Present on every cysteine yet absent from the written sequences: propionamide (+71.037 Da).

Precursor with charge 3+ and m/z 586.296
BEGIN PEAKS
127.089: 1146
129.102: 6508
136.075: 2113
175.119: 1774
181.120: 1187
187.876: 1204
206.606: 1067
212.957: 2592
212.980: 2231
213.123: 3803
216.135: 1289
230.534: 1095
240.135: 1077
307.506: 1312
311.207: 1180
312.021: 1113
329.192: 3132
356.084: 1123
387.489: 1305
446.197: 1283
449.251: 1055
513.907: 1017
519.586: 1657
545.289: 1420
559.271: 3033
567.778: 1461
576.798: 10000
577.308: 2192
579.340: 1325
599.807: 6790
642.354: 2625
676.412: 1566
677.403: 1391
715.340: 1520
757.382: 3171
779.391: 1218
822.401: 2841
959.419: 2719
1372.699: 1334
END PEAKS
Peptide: ISKDDPSEKDALQ(deam)PGR
Certainty: high, 85%
Alternative assignments: another sequence or form - very low, 15%
Modified residues: deamidation on Q13; Formula: C73H121N21O29; Calculated monoisotopic mass: 1755.8639 Da; Share of listed intensity explained: 31%; Bond coverage: 7 of 15; Residues the ladder does not order: K3-D5, P6-K9, A11-Q13, P14-G15
Annotated peaks:
- 599.807: y11++
- 757.382: y7
- 329.192: y3
- 559.271: b5
- 822.401: y15++
- 642.354: y6
- 175.119: y1
- 519.586: y14+++
- 311.207: b3-H2O

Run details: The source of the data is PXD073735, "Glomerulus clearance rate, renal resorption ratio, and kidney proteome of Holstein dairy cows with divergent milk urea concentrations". The sample derives from Bos taurus. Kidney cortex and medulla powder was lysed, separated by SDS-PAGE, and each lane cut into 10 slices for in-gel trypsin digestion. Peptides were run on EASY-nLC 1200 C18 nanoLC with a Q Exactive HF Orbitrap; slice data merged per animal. Recorded for this sample: strain: German Holstein; material: kidney cortex and medulla; medium: total mixed ration, 15% crude protein. The sample was digested using trypsin. Measured on Q Exactive HF.